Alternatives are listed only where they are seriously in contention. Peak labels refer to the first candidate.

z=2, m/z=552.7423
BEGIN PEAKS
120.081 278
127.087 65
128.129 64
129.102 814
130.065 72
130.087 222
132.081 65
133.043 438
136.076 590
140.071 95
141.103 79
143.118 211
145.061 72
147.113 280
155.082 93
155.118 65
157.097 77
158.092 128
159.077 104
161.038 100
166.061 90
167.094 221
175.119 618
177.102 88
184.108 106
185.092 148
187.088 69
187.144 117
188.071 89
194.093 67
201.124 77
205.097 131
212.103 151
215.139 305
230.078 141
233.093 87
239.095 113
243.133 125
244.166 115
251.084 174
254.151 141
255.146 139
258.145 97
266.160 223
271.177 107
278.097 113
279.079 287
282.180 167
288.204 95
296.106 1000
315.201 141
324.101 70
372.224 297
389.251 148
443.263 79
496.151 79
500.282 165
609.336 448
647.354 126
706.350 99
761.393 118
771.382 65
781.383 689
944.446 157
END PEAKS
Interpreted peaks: 175.119: y1 +R; 288.204: y2 +L; 389.251: y3 +T; 609.336: y5 +GY; 781.383: y6 +D(+57.02); 944.446: y7 +Y; 324.101: b2 +C(+57.02)Y; 496.151: b3 +D(+57.02); 158.092: y1-NH3; 271.177: y2-NH3; 372.224: y3-NH3; 133.043: a1; 296.106: a2; 187.144: int(TL-CO); 215.139: int(TL); 230.078: int(D(+57.02)G); 136.076: imm(Y)
Putative peptide: C(+57.02)YD(+57.02)GYTLR
How sure: likely, 75%
Neutral mass: 1103.470 Da

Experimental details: Proteins were subjected to digestion with trypsin. Mass spectrometer: Q Exactive HF. Fragmentation method: HCD.